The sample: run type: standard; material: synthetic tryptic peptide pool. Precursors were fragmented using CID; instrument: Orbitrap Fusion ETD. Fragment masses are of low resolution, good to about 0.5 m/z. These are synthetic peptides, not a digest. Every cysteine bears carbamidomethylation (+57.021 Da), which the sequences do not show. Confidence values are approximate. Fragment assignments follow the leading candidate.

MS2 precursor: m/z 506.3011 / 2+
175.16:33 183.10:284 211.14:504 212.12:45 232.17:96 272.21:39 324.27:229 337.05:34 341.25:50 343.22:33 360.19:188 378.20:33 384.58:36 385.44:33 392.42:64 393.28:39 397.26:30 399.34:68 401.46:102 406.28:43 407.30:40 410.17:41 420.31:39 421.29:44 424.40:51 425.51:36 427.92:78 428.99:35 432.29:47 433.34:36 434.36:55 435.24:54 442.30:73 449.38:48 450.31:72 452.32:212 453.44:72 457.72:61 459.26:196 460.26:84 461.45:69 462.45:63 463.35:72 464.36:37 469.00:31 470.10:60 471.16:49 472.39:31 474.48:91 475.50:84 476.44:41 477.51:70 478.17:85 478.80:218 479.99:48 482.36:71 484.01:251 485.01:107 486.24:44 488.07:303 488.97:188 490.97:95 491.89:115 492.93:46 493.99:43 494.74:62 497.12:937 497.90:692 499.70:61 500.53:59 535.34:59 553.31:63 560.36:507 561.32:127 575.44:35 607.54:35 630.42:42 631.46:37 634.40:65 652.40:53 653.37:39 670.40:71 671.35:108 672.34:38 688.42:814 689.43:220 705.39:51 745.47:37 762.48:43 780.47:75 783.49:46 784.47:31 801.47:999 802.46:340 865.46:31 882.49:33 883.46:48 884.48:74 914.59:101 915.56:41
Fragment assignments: 175.16 y1, 232.17 y2, 360.19 y3, 459.26 y4, 560.36 y5, 688.42 y6, 801.47 y7, 401.46 y7^2, 914.59 y8, 211.14 b2, 324.27 b3, 452.32 b4, 553.31 b5, 652.40 b6, 780.47 b7, 343.22 y3-NH3, 442.30 y4-NH3, 670.40 y6-H2O, 671.35 y6-NH3, 783.49 y7-H2O, 434.36 b4-H2O, 535.34 b5-H2O, 634.40 b6-H2O, 762.48 b7-H2O, 183.10 a2, 497.12 precursor-H2O^2, 453.44 b4 M+1, 460.26 y4 M+1, 561.32 y5 M+1, 672.34 y6-NH3 M+1, 689.43 y6 M+1, 802.46 y7 M+1, 915.56 y8 M+1
Match: PLIQTVQGR (high)
Theoretical neutral mass: 1010.5873 Da
Precursor mass error: +0.4 ppm
Explained intensity: 58%
Bonds covered: 8 of 8